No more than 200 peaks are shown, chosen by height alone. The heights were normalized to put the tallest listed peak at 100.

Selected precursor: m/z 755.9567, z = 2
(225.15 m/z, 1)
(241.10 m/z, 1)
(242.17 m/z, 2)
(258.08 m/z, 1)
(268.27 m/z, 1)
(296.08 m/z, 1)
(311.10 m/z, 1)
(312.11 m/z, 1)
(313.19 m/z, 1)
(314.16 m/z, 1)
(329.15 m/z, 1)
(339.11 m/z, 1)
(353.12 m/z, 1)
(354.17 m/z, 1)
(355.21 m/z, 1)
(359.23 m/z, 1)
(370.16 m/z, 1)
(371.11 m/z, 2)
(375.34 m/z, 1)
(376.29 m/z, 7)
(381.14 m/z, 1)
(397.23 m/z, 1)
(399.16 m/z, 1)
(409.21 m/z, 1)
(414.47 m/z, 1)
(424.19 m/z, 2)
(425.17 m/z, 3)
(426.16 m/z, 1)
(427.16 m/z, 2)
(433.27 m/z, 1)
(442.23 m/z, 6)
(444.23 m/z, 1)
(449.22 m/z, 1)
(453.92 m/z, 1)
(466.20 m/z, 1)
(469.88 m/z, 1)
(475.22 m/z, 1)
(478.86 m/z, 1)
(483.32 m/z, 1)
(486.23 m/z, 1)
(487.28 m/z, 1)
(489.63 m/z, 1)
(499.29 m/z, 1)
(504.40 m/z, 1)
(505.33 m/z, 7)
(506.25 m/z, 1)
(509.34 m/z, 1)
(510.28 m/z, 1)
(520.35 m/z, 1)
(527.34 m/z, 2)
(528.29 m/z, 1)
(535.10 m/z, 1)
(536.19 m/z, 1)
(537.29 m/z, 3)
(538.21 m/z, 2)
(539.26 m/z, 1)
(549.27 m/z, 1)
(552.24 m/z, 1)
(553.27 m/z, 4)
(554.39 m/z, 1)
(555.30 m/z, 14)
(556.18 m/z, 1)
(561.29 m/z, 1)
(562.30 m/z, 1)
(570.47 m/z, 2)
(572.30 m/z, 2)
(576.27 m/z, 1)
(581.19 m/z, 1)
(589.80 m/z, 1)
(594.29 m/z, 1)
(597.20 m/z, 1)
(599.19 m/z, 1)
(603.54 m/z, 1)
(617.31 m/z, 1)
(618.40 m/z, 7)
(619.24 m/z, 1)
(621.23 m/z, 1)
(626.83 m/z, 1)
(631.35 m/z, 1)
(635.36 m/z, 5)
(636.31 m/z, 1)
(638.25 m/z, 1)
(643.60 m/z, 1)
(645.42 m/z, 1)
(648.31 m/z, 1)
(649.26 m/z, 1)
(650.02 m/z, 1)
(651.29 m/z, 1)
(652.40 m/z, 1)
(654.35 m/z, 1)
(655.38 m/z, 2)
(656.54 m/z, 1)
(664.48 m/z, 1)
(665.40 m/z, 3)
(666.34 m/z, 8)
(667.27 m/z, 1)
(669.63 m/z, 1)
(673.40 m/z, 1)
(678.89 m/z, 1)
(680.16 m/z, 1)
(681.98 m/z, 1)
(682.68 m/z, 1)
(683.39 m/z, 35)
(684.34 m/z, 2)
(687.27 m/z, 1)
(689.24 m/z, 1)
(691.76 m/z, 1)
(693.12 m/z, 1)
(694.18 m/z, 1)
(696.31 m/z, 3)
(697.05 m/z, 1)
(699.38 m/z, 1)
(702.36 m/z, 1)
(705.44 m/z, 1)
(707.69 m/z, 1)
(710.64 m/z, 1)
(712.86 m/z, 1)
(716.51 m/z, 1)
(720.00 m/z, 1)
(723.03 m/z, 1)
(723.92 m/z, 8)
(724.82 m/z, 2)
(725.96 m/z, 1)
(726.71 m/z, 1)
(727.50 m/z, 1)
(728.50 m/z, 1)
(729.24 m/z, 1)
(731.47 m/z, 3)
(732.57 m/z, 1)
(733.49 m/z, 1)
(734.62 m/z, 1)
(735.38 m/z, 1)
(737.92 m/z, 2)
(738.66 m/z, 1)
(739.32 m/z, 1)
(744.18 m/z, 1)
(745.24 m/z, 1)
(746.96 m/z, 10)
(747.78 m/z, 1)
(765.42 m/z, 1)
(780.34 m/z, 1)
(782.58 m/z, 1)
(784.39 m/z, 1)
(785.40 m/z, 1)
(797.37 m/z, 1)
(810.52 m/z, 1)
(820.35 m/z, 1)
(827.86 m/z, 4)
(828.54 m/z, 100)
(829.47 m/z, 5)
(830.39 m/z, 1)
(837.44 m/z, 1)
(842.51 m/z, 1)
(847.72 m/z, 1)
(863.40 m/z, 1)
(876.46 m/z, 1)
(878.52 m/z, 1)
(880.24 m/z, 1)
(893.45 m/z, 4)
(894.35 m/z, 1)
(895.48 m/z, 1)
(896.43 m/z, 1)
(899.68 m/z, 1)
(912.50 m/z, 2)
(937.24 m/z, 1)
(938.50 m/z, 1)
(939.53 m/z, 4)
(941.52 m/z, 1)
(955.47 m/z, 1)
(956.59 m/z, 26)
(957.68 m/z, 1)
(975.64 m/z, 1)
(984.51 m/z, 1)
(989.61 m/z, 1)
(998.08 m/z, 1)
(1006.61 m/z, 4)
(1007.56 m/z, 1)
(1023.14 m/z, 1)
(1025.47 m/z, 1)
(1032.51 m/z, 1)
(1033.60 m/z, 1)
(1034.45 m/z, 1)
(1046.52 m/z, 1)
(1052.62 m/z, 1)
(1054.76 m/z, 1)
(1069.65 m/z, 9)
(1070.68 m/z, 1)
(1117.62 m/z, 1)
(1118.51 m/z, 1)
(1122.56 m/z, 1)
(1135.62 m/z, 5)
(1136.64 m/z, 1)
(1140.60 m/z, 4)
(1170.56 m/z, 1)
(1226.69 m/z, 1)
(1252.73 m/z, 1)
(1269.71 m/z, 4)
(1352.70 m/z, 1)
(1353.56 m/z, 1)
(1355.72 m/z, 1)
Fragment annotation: {"376.29": "y1 +K(tmt)", "505.33": "y2 +E", "618.40": "y3 +L", "731.47": "y4 +I", "828.54": "y5 +P", "956.59": "y6 +Q", "1069.65": "y7 +L", "1140.60": "y8 +A", "1269.71": "y9 +E", "635.36": "y9 2+", "242.17": "b2 +LQ", "442.23": "b4 +EA", "555.30": "b5 +L", "683.39": "b6 +Q", "893.45": "b8 +PI", "1006.61": "b9 +L", "1135.62": "b10 +E", "939.53": "y6-NH3", "424.19": "b4-H2O", "425.17": "b4-NH3", "537.29": "b5-H2O", "665.40": "b6-H2O", "666.34": "b6-NH3", "527.34": "a5", "746.96": "parent-H2O 2+", "426.16": "b4-NH3 iso1", "506.25": "y2 iso1", "556.18": "b5 iso1", "619.24": "y3 iso1", "667.27": "b6-NH3 iso1", "684.34": "b6 iso1", "732.57": "y4 iso1", "829.47": "y5 iso1", "894.35": "b8 iso1", "957.68": "y6 iso1", "1007.56": "b9 iso1", "1070.68": "y7 iso1", "1136.64": "b10 iso1"}
First choice: LQEALQPILEK(tmt) (99%)
PTMs: a TMT 6/10/11-plex tag on K11
Calculated monoisotopic mass: 1509.8969 Da
Precursor error: +1.3 ppm
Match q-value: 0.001
Protein match: Regulator of G-protein signaling 14 (RGS14, O43566)
Taxon: Homo sapiens
Precursor neutral mass: 1509.899 Da
Order not shown by the fragments: L1-Q2

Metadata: The sample was prepared from Homo sapiens. Sample conditions: run type: fraction series; strain: Jurkat; material: cells; health: T-cell acute lymphoblastic leukemia cell line; time: 4 hours; tmt channels: vehicle (DMSO) x3, ALV1 1 µM, ALV2 1 µM; fraction: 6. The enzyme used for digestion was trypsin. The instrument was Orbitrap Fusion Lumos, and the fragmentation method was CID. The fragment scans are low resolution (about ±0.5 m/z).